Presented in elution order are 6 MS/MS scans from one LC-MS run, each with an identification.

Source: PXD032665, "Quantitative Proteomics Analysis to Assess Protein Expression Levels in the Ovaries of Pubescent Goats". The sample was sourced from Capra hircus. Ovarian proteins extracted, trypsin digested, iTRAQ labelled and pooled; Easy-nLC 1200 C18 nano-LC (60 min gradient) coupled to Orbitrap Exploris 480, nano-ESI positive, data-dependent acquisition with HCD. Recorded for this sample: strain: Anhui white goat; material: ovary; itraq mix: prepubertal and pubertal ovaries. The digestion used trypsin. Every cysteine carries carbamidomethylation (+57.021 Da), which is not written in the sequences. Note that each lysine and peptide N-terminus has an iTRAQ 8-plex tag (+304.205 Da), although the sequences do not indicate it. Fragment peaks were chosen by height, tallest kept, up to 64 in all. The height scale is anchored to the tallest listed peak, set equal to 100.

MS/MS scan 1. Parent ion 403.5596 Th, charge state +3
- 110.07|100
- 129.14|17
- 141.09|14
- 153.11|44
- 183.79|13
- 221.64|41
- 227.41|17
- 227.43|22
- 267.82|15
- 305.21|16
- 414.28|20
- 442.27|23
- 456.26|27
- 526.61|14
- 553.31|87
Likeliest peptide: HVDPPSPR (good)
Formula: C46[13C]7H85N16[15N]O15 | Theoretical neutral mass: 1207.6616 Da | Error: -3.8 ppm | Share of listed intensity explained: 63% | Order taken from the database: V2-D3, P5-R8
Peak identities:
  110.07 imm(H)
  221.64 b1++
  414.28 a1+
  442.27 b1+
  456.26 y4+
  553.31 y5+

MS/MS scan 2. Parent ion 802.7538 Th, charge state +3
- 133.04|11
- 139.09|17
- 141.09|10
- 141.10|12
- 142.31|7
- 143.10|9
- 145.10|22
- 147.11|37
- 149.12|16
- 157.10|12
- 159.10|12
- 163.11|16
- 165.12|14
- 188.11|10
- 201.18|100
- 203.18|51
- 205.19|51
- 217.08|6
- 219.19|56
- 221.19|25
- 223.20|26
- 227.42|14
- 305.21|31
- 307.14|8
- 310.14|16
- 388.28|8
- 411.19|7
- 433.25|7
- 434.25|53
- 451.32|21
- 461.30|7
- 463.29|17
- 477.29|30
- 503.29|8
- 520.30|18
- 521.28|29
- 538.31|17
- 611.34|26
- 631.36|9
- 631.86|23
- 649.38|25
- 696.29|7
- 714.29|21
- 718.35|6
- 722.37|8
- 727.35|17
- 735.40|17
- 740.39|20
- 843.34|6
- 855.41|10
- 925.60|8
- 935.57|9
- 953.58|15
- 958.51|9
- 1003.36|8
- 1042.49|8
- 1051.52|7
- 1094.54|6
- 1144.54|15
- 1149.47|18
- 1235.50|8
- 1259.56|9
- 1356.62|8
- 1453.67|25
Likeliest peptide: ESKPPDTSTDECK (firm)
Formula: C80[13C]21H168N25[15N]3O36S | Theoretical neutral mass: 2405.2512 Da | Error: -4.8 ppm | Share of listed intensity explained: 32% | Order taken from the database: T7-T9
Peak identities:
  133.04 imm(C(cam))
  305.21 whole tag
  411.19 int. PPDT
  434.25 b1+
  451.32 y1+
  477.29 b3++
  521.28 b2+
  611.34 y2+
  631.86 b6++
  722.37 y3-H2O+
  727.35 y10++
  740.39 y3+
  855.41 y4+
  925.60 a3+
  935.57 b3-H2O+
  953.58 b3+
  1144.54 y7+
  1259.56 y8+
  1356.62 y9+
  1453.67 y10+

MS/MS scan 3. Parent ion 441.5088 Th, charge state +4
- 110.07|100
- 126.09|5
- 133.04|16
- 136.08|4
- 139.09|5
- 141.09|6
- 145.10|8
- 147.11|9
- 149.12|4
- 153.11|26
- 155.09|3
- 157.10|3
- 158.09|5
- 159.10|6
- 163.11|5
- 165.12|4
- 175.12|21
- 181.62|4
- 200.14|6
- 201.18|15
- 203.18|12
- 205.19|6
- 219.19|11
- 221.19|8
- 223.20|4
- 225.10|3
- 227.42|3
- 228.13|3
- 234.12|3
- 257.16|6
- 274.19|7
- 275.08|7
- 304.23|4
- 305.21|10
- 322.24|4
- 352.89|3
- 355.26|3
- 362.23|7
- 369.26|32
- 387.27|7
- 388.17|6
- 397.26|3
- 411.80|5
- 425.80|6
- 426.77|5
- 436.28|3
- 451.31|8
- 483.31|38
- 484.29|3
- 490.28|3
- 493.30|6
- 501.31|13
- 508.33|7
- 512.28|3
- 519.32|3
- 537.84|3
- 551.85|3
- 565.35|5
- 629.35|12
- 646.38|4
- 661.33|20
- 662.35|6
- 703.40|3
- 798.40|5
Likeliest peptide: KLDHCNIVR (firm)
Formula: C62[13C]14H131N23[15N]2O20S | Theoretical neutral mass: 1762.0133 Da | Error: -4.1 ppm | Share of listed intensity explained: 55% | Order taken from the database: none
Peak identities:
  110.07 imm(H)
  133.04 imm(C(cam))
  158.09 y1-NH3+
  175.12 y1+
  200.14 int. NI-CO
  228.13 int. NI
  257.16 y2-NH3+
  274.19 y2+
  275.08 int. CN
  305.21 whole tag
  369.26 b1++
  387.27 y3+
  388.17 int. CNI
  425.80 b2++
  483.31 b3++
  484.29 y4-NH3+
  501.31 y4+
  551.85 b4++
  661.33 y5+
  798.40 y6+

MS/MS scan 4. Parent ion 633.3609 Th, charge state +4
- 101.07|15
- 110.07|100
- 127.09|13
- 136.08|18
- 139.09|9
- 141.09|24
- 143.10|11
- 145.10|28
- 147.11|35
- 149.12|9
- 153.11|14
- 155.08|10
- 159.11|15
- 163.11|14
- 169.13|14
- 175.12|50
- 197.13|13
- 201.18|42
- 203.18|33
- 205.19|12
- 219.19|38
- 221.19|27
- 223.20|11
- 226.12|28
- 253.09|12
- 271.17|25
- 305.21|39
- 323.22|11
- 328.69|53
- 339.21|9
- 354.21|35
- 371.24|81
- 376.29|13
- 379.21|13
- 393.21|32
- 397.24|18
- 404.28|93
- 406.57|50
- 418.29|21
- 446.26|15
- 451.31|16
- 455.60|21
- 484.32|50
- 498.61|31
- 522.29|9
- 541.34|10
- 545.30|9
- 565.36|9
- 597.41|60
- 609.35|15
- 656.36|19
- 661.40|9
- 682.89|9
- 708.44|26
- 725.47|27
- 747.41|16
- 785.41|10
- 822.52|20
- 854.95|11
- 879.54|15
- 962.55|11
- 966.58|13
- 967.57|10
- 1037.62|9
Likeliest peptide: VHDEKFEASGPQLLPVR (firm)
Formula: C100[13C]14H184N30[15N]2O32 | Theoretical neutral mass: 2529.4165 Da | Error: -0.8 ppm | Share of listed intensity explained: 65% | Protein match: NAD kinase 2, mitochondrial (NADK2, A0A452EC30) | Position in protein: 257-273 | Order taken from the database: P15-V16
Peak identities:
  101.07 imm(Q)
  110.07 imm(H)
  127.09 int. GP-CO
  155.08 int. GP
  169.13 int. PV-CO
  175.12 y1+
  197.13 int. PV
  226.12 int. PQ
  253.09 int. HD
  271.17 b2++
  328.69 b3++
  354.21 y3-NH3+
  371.24 y3+
  376.29 a1+
  393.21 b4++
  404.28 b1+
  406.57 b5+++
  455.60 b6+++
  484.32 y4+
  498.61 b7+++
  522.29 b8+++
  541.34 b2+
  597.41 y5+
  609.35 b5++
  656.36 b3+
  682.89 b6++
  708.44 y6-NH3+
  725.47 y6+
  747.41 b7++
  785.41 b4+
  822.52 y7+
  854.95 b10++
  879.54 y8+
  966.58 y9+
  1037.62 y10+

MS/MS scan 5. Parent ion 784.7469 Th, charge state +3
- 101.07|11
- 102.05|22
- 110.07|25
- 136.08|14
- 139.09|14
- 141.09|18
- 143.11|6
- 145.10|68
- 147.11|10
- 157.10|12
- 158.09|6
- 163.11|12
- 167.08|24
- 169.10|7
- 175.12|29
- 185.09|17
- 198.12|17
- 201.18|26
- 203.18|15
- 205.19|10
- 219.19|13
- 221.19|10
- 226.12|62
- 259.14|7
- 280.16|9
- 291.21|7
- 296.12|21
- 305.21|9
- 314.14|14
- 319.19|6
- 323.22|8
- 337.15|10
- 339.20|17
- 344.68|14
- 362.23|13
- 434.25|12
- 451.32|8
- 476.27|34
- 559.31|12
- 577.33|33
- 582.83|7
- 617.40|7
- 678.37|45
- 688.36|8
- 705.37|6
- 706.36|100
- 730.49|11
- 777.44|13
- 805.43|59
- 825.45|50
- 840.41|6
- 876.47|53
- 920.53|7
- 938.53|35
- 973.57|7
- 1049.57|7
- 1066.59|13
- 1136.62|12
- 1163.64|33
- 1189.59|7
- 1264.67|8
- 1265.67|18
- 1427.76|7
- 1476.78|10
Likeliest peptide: GNTEVAPSEPQLFTTTVTR (firm)
Formula: C95[13C]7H166N27[15N]O35 | Theoretical neutral mass: 2351.2276 Da | Error: -3.7 ppm | Share of listed intensity explained: 64% | Order taken from the database: P7-E9, T14-T18
Peak identities:
  101.07 imm(Q)
  102.05 imm(E)
  157.10 int. PS-CO
  158.09 y1-NH3+
  167.08 int. PS-H2O
  169.10 int. AP
  175.12 y1+
  185.09 int. PS
  198.12 int. PQ-CO
  226.12 int. PQ
  259.14 y2-NH3+
  280.16 y5-H2O++
  305.21 whole tag
  339.20 int. PQL
  362.23 b1+
  476.27 b2+
  559.31 b3-H2O+
  577.33 b3+
  678.37 y6+
  688.36 b4-H2O+
  706.36 b4+
  777.44 a5+
  805.43 b5+
  825.45 y7+
  876.47 b6+
  920.53 y8-H2O+
  938.53 y8+
  1049.57 y9-NH3+
  1066.59 y9+
  1163.64 y10+
  1189.59 b9+
  1476.78 y13+

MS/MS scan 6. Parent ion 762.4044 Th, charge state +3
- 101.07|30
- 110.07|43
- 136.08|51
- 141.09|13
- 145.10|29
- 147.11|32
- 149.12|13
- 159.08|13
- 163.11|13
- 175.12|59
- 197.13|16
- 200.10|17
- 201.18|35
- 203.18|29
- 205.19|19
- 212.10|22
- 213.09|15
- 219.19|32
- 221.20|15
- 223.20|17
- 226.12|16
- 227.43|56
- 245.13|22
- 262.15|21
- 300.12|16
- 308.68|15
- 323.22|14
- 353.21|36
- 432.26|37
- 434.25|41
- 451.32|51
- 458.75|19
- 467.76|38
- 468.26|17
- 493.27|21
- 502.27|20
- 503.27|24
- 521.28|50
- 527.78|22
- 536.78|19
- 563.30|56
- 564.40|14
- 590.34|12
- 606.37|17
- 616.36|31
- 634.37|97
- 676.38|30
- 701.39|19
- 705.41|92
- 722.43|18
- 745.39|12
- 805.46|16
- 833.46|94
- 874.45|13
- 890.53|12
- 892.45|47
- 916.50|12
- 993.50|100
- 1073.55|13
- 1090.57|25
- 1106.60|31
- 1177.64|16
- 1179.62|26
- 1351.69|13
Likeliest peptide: ESLAQTSSAITESLMGISR (firm)
Formula: C88[13C]7H165N26[15N]O35S | Theoretical neutral mass: 2284.1887 Da | Error: +1.2 ppm | Share of listed intensity explained: 54% | Protein match: BCL2 interacting protein 1 (BNIP1, A0A452DVN7) | Position in protein: 129-147 | Order taken from the database: E12-S13, G16-I17
Peak identities:
  101.07 imm(Q)
  159.08 int. SA
  175.12 y1+
  200.10 int. AQ
  245.13 y2-NH3+
  262.15 y2+
  432.26 y4+
  434.25 b1+
  503.27 b2-H2O+
  521.28 b2+
  563.30 y5+
  606.37 a3+
  616.36 b3-H2O+
  634.37 b3+
  676.38 y6+
  705.41 b4+
  833.46 b5+
  874.45 y8-H2O+
  892.45 y8+
  916.50 b6-H2O+
  993.50 y9+
  1090.57 b8-H2O+
  1106.60 y10+
  1177.64 y11+
  1179.62 b9+
  1351.69 y13+